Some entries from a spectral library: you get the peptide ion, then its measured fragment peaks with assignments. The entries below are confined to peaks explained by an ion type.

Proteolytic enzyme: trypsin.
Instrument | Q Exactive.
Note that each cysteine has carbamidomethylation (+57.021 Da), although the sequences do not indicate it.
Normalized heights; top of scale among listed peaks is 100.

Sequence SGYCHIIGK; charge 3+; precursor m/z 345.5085
• 567.362,4 [y5]
• 524.261,2 [int CHII]
• 518.180,7 [int GYCH]
• 461.162,4 [int YCH]
• 430.300,5 [y4]
• 411.182,29 [int CHI]
• 364.196,3 [y6^2+]
• 317.219,18 [y3]
• 284.182,2 [y5^2+]
• 243.134,32 [y6^3+]
• 204.135,37 [y2]
• 187.108,5 [y2-NH3]
• 186.123,8 [y2-H2O]
• 147.113,59 [y1]
• 145.061,8 [b2]
• 136.076,100 [imm. Y]
• 133.043,15 [imm. C(cam)]
• 130.087,44 [y1-NH3]
• 129.102,63 [y1-H2O]
• 117.066,18 [a2]
• 110.072,35 [imm. H]
Estimated confidence: very strong, 99%

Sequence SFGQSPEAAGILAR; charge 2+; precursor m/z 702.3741
• 1169.620,14 [y12]
• 984.551,44 [y10]
• 897.516,100 [y9]
• 800.463,8 [y8]
• 671.421,19 [y7]
• 600.387,10 [y6]
• 529.349,8 [y5]
• 426.202,4 [int PEAAG]
• 369.175,4 [int PEAA]
• 359.240,5 [y3]
• 313.185,4 [int AAGI]
• 298.141,4 [int PEA]
• 292.131,6 [b3]
• 273.118,5 [int GQS]
• 235.108,21 [b2]
• 227.102,9 [int PE]
• 207.113,65 [a2]
• 201.088,4 [int EA]
• 199.108,4 [int PE-CO]
• 175.120,42 [y1]
• 171.114,4 [int GI]
• 143.119,5 [int GI-CO]
• 143.082,5 [int AA]
• 129.066,4 [int AG]
• 120.081,46 [imm. F]
• 102.055,10 [imm. E]
• 101.072,11 [imm. Q]
Estimated confidence: very strong, 99%

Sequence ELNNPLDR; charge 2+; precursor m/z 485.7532
• 728.366,18 [y6]
• 614.333,12 [y5]
• 500.283,100 [y4]
• 483.262,9 [y4-NH3]
• 290.145,9 [y2]
• 273.117,7 [y2-NH3]
• 225.123,7 [b2-H2O]
• 215.140,55 [a2]
• 175.119,53 [y1]
• 102.055,13 [a1]
Estimated confidence: very strong, 99%